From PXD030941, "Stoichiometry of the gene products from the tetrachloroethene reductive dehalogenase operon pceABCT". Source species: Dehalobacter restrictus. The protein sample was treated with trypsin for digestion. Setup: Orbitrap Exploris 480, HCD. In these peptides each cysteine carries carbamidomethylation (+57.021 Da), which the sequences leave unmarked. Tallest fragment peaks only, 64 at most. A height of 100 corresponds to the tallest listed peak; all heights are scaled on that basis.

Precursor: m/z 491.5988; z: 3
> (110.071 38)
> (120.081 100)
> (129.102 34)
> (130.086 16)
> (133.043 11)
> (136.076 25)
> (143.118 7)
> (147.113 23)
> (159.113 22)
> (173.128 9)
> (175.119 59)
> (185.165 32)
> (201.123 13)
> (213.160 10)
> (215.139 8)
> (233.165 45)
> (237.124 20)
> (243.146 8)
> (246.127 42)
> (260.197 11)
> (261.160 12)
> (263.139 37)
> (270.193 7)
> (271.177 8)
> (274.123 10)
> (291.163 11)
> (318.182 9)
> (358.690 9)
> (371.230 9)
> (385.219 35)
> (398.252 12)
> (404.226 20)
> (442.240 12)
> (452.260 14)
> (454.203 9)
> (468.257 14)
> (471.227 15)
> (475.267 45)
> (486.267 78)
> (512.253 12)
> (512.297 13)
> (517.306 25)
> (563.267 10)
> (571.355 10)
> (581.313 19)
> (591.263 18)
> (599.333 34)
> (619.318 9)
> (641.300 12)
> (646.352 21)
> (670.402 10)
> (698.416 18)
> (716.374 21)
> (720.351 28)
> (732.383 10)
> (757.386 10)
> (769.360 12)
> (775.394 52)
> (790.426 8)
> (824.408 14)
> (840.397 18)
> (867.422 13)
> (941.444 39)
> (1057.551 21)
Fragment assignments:
m/z 175.12: y1+
m/z 291.16: b6-H2O++
m/z 398.25: b4+
m/z 404.23: y3+
m/z 512.30: b5+
m/z 517.31: y4+
m/z 581.31: b6-H2O+
m/z 599.33: b6+
m/z 646.35: y5+
m/z 757.39: y6-H2O+
m/z 775.39: y6+
ID: RAGINSVEELTQR (99%)
Molecular formula: C60H105N21O22
Monoisotopic mass: 1471.7743 Da
Mass error: +0.2 ppm
Intensity explained: 20%
Backbone bonds with an ion: 8 of 12
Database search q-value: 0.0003
Source protein: DNA-directed RNA polymerase subunit alpha (rpoA, A0A857DEH5)
Protein positions: 268-280
Measured neutral mass: 1471.775 Da
Residues the ladder does not order: R1-I4, T11-Q12
Further peaks fit a co-eluting peptide: RIDTIVISTQHHPEVSQEQIK, charge 5, m/z 492.47; its peaks: y1+ 147.11, y2+ 260.20, b2+ 270.19, b3+ 385.22, b4+ 486.27, b6+ 698.42, y9+ 1057.55